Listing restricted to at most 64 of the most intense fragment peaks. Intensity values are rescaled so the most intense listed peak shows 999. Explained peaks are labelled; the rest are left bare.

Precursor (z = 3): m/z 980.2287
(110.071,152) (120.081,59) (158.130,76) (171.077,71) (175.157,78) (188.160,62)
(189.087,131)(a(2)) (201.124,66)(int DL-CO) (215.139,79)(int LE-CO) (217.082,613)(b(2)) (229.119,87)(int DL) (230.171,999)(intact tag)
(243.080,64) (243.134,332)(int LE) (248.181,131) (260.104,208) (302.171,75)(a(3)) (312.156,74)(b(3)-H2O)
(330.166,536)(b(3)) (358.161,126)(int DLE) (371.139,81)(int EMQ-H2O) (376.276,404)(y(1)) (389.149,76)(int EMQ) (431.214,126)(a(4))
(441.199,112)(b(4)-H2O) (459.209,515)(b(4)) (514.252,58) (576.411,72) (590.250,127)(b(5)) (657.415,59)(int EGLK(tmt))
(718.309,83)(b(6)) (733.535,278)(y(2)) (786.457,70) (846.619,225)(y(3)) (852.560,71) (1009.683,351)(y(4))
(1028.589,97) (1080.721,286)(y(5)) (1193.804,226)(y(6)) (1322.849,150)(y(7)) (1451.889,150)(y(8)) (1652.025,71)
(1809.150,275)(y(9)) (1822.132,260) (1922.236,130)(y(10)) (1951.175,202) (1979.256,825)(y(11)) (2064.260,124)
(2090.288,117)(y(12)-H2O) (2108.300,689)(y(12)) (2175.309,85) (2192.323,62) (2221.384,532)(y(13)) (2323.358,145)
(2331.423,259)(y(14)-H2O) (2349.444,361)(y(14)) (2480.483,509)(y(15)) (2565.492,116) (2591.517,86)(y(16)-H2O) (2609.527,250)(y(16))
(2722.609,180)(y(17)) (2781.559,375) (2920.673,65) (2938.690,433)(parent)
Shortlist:
1. TDLEMQIEGLK(tmt)EELAYLK(tmt)K(tmt) (0.99)
Mods: a TMT 6/10/11-plex tag on K11, a TMT 6/10/11-plex tag on K18 and a TMT 6/10/11-plex tag on K19 | Chemical formula: C124[13C]12H227N26[15N]3O39S | Calculated mass: 2937.6705 Da | Precursor mass error: -2.1 ppm | Cleavages seen: 17 of 18 | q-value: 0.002 | Observed mass: 2937.664 Da | Residues whose order the peaks leave open: T1-D2

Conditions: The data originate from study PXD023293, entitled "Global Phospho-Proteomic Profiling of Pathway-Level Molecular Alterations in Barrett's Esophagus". The sample was obtained from Homo sapiens. Sample conditions: material: esophageal biopsy; multiplexed: Barrett's esophagus, paired adjacent normal and non-Barrett's control biopsies. Proteins were subjected to digestion with trypsin. The mass spectrometer used for acquisition was Q Exactive HF-X. These are deconvoluted peaks, so an ion of higher charge, the precursor included, can appear at its 1+ m/z.